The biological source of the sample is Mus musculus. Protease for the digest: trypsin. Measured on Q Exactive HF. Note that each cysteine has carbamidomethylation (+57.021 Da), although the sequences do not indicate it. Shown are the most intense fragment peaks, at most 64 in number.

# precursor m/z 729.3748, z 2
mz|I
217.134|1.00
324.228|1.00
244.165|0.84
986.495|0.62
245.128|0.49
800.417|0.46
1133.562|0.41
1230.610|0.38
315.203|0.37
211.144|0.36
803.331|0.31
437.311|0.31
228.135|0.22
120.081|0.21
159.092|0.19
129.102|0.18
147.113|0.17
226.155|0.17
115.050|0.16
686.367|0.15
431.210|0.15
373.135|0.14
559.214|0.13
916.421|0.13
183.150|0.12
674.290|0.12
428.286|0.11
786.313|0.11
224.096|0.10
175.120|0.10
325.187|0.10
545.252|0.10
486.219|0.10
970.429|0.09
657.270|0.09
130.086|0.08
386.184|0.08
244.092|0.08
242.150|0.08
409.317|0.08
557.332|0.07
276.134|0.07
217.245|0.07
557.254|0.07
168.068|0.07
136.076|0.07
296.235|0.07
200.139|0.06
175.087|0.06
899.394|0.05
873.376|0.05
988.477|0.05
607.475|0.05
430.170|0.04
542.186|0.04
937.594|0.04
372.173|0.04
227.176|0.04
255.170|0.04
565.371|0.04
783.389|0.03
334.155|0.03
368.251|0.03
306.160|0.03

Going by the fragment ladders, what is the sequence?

Converting the precursor at m/z 729.3748 (2+) to neutral mass gives 1456.735 Da.

Start at 19.018 (water plus a proton) and follow the y series from the C-terminus:
y1 147.113: +128.095 = K
y2 244.165: +97.052 = P
y3 315.203: +71.038 = A
y4 428.286: +113.083 = L/I
y5 557.332: +129.046 = E
y6 686.367: +129.035 = E
y7 800.417: +114.050 = N
y8 986.495: +186.078 = W
y9 1133.562: +147.067 = F
y10 1230.610: +97.048 = P
Last y -> MH+ (whole peptide): 227.13 = a gap (could be A + R, or L/I + N, or Q + V, in either order)

b series, read from the N-terminus, starting from a proton (1.007):
b(n) 115.050: +114.043 = a gap consistent with N, or G + G
b(n) 228.135: +113.085 = L/I
b(n) 325.187: +97.052 = P

These singly charged ions give only part of the sequence: <gap 114.043>LPFWNEELAPK. Each L may be isoleucine.

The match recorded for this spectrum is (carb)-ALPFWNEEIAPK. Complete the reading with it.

(carb)-A accounts for the 114.043 gap (calc. 114.043).
Its calculated mass is 1456.735 Da, and the precursor gives 1456.735.

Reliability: 90%
What each peak is: [(115.050, "b1"), (120.081, "imm(F)"), (129.102, "y1-H2O"), (130.086, "y1-NH3"), (147.113, "y1"), (159.092, "imm(W)"), (183.150, "int LP-CO"), (200.139, "a2"), (211.144, "int LP"), (217.134, "int PF-CO"), (226.155, "y2-H2O"), (228.135, "b2"), (244.092, "int NE"), (244.165, "y2"), (245.128, "int PF"), (306.160, "int FW-CO"), (315.203, "y3"), (325.187, "b3"), (334.155, "int FW"), (372.173, "int EEI"), (373.135, "int NEE"), (428.286, "y4"), (430.170, "int WNE"), (431.210, "int PFW"), (486.219, "int NEEI"), (545.252, "int PFWN"), (557.332, "y5"), (559.214, "int WNEE"), (674.290, "int PFWNE"), (686.367, "y6"), (783.389, "y7-NH3"), (800.417, "y7"), (803.331, "int PFWNEE"), (986.495, "y8"), (1133.562, "y9"), (1230.610, "y10")]